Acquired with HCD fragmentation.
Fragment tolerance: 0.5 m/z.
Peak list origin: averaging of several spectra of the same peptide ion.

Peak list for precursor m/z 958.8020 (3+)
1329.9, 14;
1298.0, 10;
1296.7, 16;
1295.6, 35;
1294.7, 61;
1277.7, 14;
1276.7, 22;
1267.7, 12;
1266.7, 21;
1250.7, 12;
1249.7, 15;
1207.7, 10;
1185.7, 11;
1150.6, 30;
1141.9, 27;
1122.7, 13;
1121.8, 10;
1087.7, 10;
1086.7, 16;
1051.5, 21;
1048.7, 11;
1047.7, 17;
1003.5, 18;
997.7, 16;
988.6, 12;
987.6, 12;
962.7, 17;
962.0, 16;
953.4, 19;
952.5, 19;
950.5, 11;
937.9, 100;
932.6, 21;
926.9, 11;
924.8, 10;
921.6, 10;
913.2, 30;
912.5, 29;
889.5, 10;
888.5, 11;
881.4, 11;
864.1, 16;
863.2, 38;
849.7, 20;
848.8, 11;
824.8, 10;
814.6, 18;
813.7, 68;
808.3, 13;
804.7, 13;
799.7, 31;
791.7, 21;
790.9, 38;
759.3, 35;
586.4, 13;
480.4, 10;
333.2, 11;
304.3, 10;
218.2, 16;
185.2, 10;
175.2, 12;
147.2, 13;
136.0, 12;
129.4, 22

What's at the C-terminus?
It is lysine (K).

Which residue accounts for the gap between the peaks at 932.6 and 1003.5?
The residue matching the gap of 70.9 is alanine (A), residue mass 71.0.

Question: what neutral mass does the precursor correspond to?
Computed: 2873.384 Da. Method: (m/z − 1.00728) × 3.

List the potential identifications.
ALFDRAEEAFGSPPHVVVAC[Carbamidomethyl]AGIM[Oxidation]DAK
Reliability: almost certain

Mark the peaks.
147.2 y1
185.2 b2
218.2 y2
304.3 a3
333.2 y3
480.4 y4
790.9 y15 2+
813.7 b15 2+
863.2 y17 2+ or b16 2+
881.4 y8
912.5 b17 2+
932.6 b8
952.5 y9
962.0 b18 2+
988.6 b19-H2O 2+
997.7 b19 2+
1003.5 b9
1051.5 y10
1141.9 b22 2+
1150.6 y11 or b10
1207.7 b11
1249.7 y12
1250.7 y12 13C
1266.7 a12
1276.7 b12-H2O
1294.7 b12
1295.6 b12 13C

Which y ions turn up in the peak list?
y1, y2, y3, y4, y8, y9, y10, y12 and y15.

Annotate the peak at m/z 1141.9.
The signal at m/z 1141.9 corresponds to b22 2+, namely the first 22 residues (ALFDRAEEAFGSPPHVVVACAG), charge 2+.

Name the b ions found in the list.
b2, b8, b9, b11, b12, b15, b17, b18, b19 and b22.